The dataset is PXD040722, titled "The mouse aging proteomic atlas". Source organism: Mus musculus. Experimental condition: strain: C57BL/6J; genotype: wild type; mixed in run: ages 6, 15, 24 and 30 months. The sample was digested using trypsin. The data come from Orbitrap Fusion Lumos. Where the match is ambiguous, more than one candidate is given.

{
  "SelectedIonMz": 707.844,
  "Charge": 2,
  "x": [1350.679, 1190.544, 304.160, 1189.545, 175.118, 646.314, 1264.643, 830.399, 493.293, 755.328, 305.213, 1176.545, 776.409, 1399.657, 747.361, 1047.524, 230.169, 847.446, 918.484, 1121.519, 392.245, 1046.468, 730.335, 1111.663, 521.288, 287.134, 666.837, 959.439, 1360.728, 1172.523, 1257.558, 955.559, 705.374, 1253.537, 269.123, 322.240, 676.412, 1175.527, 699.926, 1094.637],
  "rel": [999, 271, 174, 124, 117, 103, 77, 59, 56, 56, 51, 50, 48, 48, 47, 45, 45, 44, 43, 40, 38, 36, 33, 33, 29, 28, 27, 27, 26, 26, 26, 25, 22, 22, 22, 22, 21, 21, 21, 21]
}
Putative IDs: {"(tmtpro)-SEM(ox)TAAAEER": "99%"}
Chemical formula: C50[13C]7H96N14[15N]2O23S
Share of listed intensity explained: 32%
Bonds covered: 6 of 9
Protein match: Centrosomal protein of 290 kDa (Cep290, Q6A078)
Taxon: Mus musculus
Measured neutral mass: 1413.673 Da
Fragment matches:
- y1, 175.118
- y2-17, 287.134
- y2, 304.160
- intact tag, 305.213
- b1, 392.245
- a2, 493.293
- b2, 521.288
- y6, 646.314
- b4-64, 705.374
- y7-17, 730.335
- y7, 747.361
- b5-64, 776.409
- y8-64, 830.399
- b6-64, 847.446
- b7-64, 918.484
- y9-64, 959.439
- b8-64, 1047.524